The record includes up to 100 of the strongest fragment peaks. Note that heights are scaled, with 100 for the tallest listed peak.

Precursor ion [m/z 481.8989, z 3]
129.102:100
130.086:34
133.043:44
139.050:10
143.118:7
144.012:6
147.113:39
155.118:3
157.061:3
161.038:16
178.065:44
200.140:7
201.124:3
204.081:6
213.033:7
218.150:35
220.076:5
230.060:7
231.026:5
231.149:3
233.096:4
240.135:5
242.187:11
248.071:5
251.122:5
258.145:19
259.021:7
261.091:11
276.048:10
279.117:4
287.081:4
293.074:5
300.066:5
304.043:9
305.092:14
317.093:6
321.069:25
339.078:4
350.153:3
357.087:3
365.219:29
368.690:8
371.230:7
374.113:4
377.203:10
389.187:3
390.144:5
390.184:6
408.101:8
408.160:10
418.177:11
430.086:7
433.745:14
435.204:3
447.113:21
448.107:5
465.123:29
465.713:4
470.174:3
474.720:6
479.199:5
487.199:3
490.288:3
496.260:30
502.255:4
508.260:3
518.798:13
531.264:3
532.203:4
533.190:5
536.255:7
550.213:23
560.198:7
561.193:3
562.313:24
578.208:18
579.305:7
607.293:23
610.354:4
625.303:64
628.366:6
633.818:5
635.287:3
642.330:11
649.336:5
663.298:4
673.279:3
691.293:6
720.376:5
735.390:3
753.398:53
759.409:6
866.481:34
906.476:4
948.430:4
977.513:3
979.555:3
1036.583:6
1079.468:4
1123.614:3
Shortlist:
#1 C[Carbamidomethyl]C[Carbamidomethyl]SGILKEMFAK | very high
Modified residues: carbamidomethylation on C1 and carbamidomethylation on C2
Calculated monoisotopic mass: 1442.6720 Da
Precursor error: +2.0 ppm
Backbone bonds with an ion: 11 of 11
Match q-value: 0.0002
Precursor neutral mass: 1442.675 Da
Order not fixed by the main ion series: none
Fragment ions: 147.113 (y1), 218.150 (y2), 365.219 (y3), 496.260 (y4), 625.303 (y5), 753.398 (y6), 377.203 (y6++), 866.481 (y7), 433.745 (y7++), 490.288 (y8++), 1036.583 (y9), 518.798 (y9++), 1123.614 (y10), 562.313 (y10++), 642.330 (y11++), 321.069 (b2), 408.101 (b3), 465.123 (b4), 578.208 (b5), 691.293 (b6), 948.430 (b8), 474.720 (b8++), 1079.468 (b9), 129.102 (y1-H2O), 130.086 (y1-NH3), 200.140 (y2-H2O), 201.124 (y2-NH3), 607.293 (y5-H2O), 735.390 (y6-H2O), 368.690 (y6-NH3++), 633.818 (y11-NH3++), 447.113 (b4-H2O), 560.198 (b5-H2O), 673.279 (b6-H2O), 465.713 (b8-H2O++), 133.043 (a1), 293.074 (a2), 550.213 (a5), 663.298 (a6), 220.076 (int. C[Carbamidomethyl]S-CO), 230.060 (int. C[Carbamidomethyl]S-H2O), 233.096 (int. EM-CO), 240.135 (int. KE-H2O), 242.187 (int. LK), 248.071 (int. C[Carbamidomethyl]S), 251.122 (int. MF-CO), 258.145 (int. KE), 261.091 (int. EM), 279.117 (int. MF), 287.081 (int. C[Carbamidomethyl]SG-H2O), 305.092 (int. C[Carbamidomethyl]SG), 350.153 (int. MFA), 371.230 (int. LKE), 389.187 (int. KEM), 408.160 (int. EMF), 418.177 (int. C[Carbamidomethyl]SGI), 479.199 (int. EMFA), 536.255 (int. KEMF)

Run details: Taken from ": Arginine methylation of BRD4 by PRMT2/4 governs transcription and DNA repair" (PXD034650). Organism: Homo sapiens. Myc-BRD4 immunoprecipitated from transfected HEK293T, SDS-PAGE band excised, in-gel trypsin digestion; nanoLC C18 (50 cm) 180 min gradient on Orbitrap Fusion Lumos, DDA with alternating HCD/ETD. Recorded for this sample: strain: HEK293T; material: Myc-BRD4 immunoprecipitate gel band; genotype: overexpression of Myc-BRD4. Protease used: trypsin. Instrument: Orbitrap Fusion Lumos (fragmentation by HCD).